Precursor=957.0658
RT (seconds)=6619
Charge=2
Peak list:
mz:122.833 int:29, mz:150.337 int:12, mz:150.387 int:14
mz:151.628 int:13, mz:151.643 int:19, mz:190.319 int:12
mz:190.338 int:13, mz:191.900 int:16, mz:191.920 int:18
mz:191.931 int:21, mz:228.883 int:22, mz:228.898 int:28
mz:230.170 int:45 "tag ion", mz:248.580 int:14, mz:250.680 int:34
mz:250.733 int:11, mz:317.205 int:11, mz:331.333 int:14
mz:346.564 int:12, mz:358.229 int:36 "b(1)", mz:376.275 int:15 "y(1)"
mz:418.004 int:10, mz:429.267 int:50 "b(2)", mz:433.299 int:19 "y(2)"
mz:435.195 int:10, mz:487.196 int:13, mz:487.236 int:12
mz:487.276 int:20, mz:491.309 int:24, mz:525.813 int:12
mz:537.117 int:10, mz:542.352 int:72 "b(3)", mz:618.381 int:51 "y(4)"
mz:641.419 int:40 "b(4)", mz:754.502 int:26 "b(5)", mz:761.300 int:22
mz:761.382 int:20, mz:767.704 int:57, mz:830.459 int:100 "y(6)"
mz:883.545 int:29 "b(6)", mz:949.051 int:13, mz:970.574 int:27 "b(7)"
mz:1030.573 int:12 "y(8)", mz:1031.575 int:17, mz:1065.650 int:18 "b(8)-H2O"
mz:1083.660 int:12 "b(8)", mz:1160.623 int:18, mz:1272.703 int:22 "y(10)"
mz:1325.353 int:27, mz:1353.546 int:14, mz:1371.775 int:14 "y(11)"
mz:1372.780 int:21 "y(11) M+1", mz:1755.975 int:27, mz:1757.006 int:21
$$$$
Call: (tmt)-QAIVLESIPDGQGK(tmt) - 99%
Chemical formula: C79[13C]8H147N19[15N]2O26 | Calculated monoisotopic mass: 1912.1035 Da | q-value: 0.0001 | Measured neutral mass: 1912.117 Da

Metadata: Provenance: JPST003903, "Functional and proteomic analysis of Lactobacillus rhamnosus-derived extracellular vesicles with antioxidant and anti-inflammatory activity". Material from Lacticaseibacillus rhamnosus was analysed. The study compares the proteomes of naturally secreted extracellular vesicles (EVs) and artificially generated cell-derived vesicles (CDVs) from a water kefir isolate of Lactobacillus rhamnosus. The vesicle types were also compared in antioxidant and anti-inflammatory cell assays. Six samples were TMT 6-plex labelled and pooled into one LC-MS/MS run. Vesicles lysed in 8 M urea, reduced with DTT, alkylated with iodoacetamide, trypsin digested, C18 desalted, TMT 6-plex labelled and pooled; nano-LC on PepMap C18 50 cm, 180 min gradient, Orbitrap Exploris 480. Conditions of this sample: strain: BS-Pro-8 (KCTC 15876BP); material: bacterial vesicles (extracellular vesicles and cell-derived vesicles, pooled); method: TMT 6-plex, nano-LC C18, Orbitrap Exploris 480; tmt channels: extracellular vesicles and cell-derived vesicles. Proteolysis: trypsin. Note that fragmentation was by HCD.